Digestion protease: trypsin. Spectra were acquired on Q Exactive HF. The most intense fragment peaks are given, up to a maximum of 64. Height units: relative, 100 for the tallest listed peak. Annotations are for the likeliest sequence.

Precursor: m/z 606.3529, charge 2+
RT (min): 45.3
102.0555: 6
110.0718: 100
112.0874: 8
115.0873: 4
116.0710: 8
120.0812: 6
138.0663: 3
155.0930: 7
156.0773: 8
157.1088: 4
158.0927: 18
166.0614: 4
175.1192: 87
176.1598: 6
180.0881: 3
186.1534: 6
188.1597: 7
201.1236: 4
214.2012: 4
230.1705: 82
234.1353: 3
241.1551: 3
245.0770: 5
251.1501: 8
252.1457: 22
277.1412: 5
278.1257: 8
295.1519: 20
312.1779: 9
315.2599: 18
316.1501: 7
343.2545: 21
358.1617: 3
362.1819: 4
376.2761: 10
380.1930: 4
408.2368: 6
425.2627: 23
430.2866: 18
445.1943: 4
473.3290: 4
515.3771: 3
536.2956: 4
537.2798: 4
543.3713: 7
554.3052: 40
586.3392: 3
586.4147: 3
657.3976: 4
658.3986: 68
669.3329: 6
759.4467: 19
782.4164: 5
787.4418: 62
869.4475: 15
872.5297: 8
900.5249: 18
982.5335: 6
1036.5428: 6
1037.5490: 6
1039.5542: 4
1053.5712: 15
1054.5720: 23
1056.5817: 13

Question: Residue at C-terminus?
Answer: R, that is, arginine.

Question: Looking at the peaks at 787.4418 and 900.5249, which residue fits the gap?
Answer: That is a gap of 113.0831, so it matches leucine or isoleucine (L/I) (residue mass 113.0841).

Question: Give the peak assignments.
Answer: 175.1192 (y1 +R) | 312.1779 (y2 +H) | 425.2627 (y3 +L) | 554.3052 (y4 +E) | 669.3329 (y5 +D) | 782.4164 (y6 +L) | 869.4475 (y7 +S) | 343.2545 (b1 +[TMT6plex]-L) | 430.2866 (b2 +S) | 543.3713 (b3 +L) | 658.3986 (b4 +D) | 787.4418 (b5 +E) | 900.5249 (b6 +L) | 157.1088 (y1-H2O) | 158.0927 (y1-NH3) | 295.1519 (y2-NH3) | 408.2368 (y3-NH3) | 536.2956 (y4-H2O) | 537.2798 (y4-NH3) | 315.2599 (a1) | 515.3771 (a3) | 759.4467 (a5) | 872.5297 (a6) | 201.1236 (SL internal) | 245.0770 (DE internal) | 251.1501 (LH internal) | 316.1501 (SLD internal) | 358.1617 (LDE internal) | 362.1819 (ELH-H2O internal) | 380.1930 (ELH internal) | 445.1943 (SLDE internal) | 102.0555 (imm E) | 110.0718 (imm H) | 112.0874 (imm R-NH3) | 230.1705 (intact tag)

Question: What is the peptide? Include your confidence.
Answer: [TMT6plex]-LSLDELHR (99%)

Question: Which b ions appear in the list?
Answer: b1, b2, b3, b4, b5 and b6.

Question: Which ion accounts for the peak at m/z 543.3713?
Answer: The identity of the m/z 543.3713 peak is b3: the first 3 residues (LSL), charge 1+.

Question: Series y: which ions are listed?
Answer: y1, y2, y3, y4, y5, y6 and y7.

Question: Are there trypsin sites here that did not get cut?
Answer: No.